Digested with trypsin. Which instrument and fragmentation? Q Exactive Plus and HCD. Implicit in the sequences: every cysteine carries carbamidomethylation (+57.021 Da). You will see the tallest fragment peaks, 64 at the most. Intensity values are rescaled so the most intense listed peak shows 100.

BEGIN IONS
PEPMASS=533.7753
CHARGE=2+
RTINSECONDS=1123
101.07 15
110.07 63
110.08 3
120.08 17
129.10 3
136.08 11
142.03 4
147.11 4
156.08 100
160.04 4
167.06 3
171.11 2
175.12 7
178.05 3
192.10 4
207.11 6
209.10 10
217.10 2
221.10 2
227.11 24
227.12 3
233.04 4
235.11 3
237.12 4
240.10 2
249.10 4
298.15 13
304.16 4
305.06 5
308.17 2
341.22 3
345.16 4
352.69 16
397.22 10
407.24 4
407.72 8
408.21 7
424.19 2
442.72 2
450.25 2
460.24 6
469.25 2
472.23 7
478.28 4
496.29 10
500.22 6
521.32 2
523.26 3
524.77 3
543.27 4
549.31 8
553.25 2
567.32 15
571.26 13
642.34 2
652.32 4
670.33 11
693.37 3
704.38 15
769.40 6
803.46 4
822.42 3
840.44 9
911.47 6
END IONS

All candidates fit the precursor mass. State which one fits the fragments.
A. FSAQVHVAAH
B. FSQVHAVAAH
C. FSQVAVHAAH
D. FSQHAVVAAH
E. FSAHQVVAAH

Choice D (FSQHAVVAAH).

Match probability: 0.99
Fragment annotation: Q immonium at 101.07; H immonium at 110.07; F immonium at 120.08; y1 at 156.08; AV internal at 171.11; a2 at 207.11; y2-18 at 209.10; b2-18 at 217.10; y2 at 227.11; b2 at 235.11; y3 at 298.15; HAV internal at 308.17; AVVA internal at 341.22; b3-18 at 345.16; y7^2 at 352.69; y4 at 397.22; HAVV internal at 407.24; y8-17^2 at 408.21; SQHA internal at 424.19; y9^2 at 460.24; a4 at 472.23; y5 at 496.29; b4 at 500.22; parent-18^2 at 524.77; a5 at 543.27; b5-18 at 553.25; y6 at 567.32; b5 at 571.26; a6 at 642.34; b6-18 at 652.32; b6 at 670.33; y7 at 704.38; b7 at 769.40; b8-18 at 822.42; b8 at 840.44; b9 at 911.47